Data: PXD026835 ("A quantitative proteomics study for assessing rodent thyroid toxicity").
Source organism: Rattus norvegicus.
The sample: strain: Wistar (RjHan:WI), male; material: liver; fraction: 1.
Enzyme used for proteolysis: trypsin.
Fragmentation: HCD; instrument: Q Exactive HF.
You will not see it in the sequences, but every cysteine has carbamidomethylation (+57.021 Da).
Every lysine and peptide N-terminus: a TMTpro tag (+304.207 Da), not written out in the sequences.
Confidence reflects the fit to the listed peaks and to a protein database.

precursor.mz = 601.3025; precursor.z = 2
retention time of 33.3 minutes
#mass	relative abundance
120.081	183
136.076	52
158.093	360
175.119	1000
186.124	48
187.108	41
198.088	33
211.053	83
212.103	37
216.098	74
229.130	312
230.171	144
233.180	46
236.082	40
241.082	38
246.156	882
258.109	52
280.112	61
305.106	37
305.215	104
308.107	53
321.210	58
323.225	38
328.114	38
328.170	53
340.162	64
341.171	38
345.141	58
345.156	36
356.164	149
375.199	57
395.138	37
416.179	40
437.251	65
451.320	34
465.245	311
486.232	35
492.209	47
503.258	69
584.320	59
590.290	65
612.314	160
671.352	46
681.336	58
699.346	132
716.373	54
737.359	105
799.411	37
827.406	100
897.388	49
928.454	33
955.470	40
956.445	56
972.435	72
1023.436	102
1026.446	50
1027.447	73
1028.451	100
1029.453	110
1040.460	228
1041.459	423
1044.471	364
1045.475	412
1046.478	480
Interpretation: CFSQEAR 0.99
Elemental formula: C44[13C]7H81N13[15N]2O16S
Error: +1.9 ppm
Intensity explained: 55%
Organism: Rattus norvegicus
Fragment matches:
  120.08 F immonium
  158.09 y1-NH3
  175.12 y1
  198.09 internal SQ-H2O
  216.10 internal SQ
  229.13 y2-NH3
  246.16 y2
  258.11 internal QE
  305.22 cleaved tag
  345.14 internal SQE
  375.20 y3
  416.18 internal SQEA
  437.25 a1
  465.25 b1
  486.23 y4-NH3
  492.21 internal FSQE
  503.26 y4
  584.32 a2
  590.29 y5
  612.31 b2
  671.35 a3
  681.34 b3-H2O
  699.35 b3
  737.36 y6
  799.41 a4
  827.41 b4
  928.45 a5
  956.45 b5